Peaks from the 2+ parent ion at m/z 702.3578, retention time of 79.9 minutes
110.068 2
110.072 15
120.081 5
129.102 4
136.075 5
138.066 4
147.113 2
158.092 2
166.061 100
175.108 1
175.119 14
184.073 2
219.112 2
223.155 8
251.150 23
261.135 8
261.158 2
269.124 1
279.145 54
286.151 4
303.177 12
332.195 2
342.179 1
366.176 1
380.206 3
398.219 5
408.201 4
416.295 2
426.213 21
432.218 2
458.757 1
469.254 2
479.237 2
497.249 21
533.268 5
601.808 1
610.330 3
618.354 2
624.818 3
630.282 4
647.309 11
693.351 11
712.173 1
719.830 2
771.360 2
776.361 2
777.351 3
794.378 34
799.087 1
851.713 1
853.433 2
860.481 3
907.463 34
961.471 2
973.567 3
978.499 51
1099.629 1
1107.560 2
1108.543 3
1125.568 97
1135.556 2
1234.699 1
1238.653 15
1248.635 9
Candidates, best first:
#1 (ac)-HVFAIFNTEQR	0.99
Modified residues: acetylation on the N-terminus
Monoisotopic mass: 1402.6993 Da
Intensity explained: 71%
Taxon: Homo sapiens
Annotated peaks: 175.119 = y(1), 303.177 = y(2), 432.218 = y(3), 533.268 = y(4), 647.309 = y(5), 794.378 = y(6), 907.463 = y(7), 978.499 = y(8), 1125.568 = y(9), 279.145 = b(2), 426.213 = b(3), 497.249 = b(4), 610.330 = b(5), 158.092 = y(1)-NH3, 286.151 = y(2)-NH3, 630.282 = y(5)-NH3, 776.361 = y(6)-H2O, 777.351 = y(6)-NH3, 961.471 = y(8)-NH3, 1107.560 = y(9)-H2O, 1108.543 = y(9)-NH3, 261.135 = b(2)-H2O, 408.201 = b(3)-H2O, 479.237 = b(4)-H2O, 853.433 = b(7)-H2O, 251.150 = a(2), 398.219 = a(3), 469.254 = a(4), 693.351 = parent-H2O++, 219.112 = int FA, 261.158 = int IF, 332.195 = int FAI, 110.072 = imm. H, 120.081 = imm. F

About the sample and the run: This one is from Homo sapiens. The sample: clinical group: histologically normal; time: adult; material: frontal cortex; extract: basic reversed-phase peptide fractionation; method: basic reversed-phase fractionation, LTQ Orbitrap Elite; fraction: 22. Cleaved with trypsin. The fragmentation method was HCD.